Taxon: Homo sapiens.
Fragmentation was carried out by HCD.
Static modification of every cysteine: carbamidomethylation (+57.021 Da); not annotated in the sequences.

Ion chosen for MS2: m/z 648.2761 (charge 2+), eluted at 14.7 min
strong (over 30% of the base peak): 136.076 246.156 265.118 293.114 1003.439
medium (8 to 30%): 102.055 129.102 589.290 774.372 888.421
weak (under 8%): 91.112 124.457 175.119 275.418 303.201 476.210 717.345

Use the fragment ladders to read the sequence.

The precursor at m/z 648.2761, charge 2+, has a neutral mass of 1294.538 Da.

Reading the y ions from the C-terminus, with water plus a proton (19.018) as the start:
y1 175.119: +156.101 = R
y2 246.156: +71.037 = A
y4 476.210: +230.054 = perhaps D + D
y5 589.290: +113.080 = L/I
y6 717.345: +128.055 = Q
y7 774.372: +57.027 = G
y8 888.421: +114.049 = N
y9 1003.439: +115.018 = D
From the end of the y ladder to the whole peptide (MH+): 292.11 = possibly E + Y

Reading, N- to C-terminus: [292.11]DNGQL[230.054]AR (unresolved stretches are given as masses). Mass does not tell L from I, so L stands for either.

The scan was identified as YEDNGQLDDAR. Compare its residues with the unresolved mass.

- YE: calculated 292.106, observed 292.11
- DD: calculated 230.054, observed 230.054
Calculated mass 1294.543 Da; observed 1294.538 Da.

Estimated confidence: 0.99
Identified fragments:
102.055,imm. E
136.076,imm. Y
175.119,y1+
246.156,y2+
265.118,a2+
293.114,b2+
476.210,y4+
589.290,y5+
717.345,y6+
774.372,y7+
888.421,y8+
1003.439,y9+